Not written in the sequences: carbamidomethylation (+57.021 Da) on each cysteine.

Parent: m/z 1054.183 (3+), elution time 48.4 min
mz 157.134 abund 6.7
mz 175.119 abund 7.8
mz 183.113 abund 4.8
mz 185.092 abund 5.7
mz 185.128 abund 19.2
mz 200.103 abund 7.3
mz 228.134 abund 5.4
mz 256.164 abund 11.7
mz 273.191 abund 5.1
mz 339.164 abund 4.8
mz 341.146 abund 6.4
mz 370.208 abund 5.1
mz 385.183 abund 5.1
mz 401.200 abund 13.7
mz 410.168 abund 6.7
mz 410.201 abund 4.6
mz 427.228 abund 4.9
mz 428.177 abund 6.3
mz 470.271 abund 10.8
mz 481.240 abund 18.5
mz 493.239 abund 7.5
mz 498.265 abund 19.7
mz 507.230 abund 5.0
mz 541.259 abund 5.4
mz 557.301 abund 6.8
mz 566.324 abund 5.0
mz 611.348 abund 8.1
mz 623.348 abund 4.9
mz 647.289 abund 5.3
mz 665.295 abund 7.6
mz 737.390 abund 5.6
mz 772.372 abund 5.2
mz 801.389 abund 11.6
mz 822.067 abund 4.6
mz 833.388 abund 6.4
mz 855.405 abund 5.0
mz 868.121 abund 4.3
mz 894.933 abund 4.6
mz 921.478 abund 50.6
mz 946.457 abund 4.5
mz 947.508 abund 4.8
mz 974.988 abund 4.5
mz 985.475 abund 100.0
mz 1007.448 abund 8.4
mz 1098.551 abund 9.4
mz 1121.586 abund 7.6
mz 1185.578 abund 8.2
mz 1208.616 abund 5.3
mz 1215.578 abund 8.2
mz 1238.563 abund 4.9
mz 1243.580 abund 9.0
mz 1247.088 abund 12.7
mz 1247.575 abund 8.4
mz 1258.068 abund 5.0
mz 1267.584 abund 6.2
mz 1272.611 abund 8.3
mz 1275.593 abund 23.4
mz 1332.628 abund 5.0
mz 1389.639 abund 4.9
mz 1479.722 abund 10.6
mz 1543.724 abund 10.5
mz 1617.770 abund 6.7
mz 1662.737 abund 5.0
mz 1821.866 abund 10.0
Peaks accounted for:
y1 175.119
y4 470.271
y5 557.301
y7 801.389
y7^2+ 401.200
y9 985.475
y9^2+ 493.239
y10 1098.551
y11 1185.578
y12 1272.611
y15 1543.724
y15^2+ 772.372
y18^2+ 894.933
y26^2+ 1247.088
y27^2+ 1275.593
b2 185.128
b3 256.164
b5 498.265
b6 611.348
b18 1617.770
y7-CH4SO 737.390
y9-CH4SO 921.478
y11-CH4SO 1121.586
y12-CH4SO 1208.616
y26-NH3^2+ 1238.563
b5-NH3 481.240
a2 157.134
int. SP 185.092
int. AQ 200.103
int. NL 228.134
int. AAQN 385.183
int. AQNL 427.228
int. PASGHG 507.230
ID: IAAQNLGPASGHGTPASSPSSSSLPSPM(+15.99)SPTPR (0.90)
Modified residues: oxidation on M28 | Explained intensity: 70% | From protein: Palladin (PALLD, Q8WX93)

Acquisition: Sample organism: Homo sapiens. Experimental condition: clinical group: histologically normal; time: adult; material: gallbladder; extract: basic reversed-phase peptide fractionation; method: basic reversed-phase fractionation, LTQ Orbitrap Elite; fraction: 14. Fragmentation technique: HCD.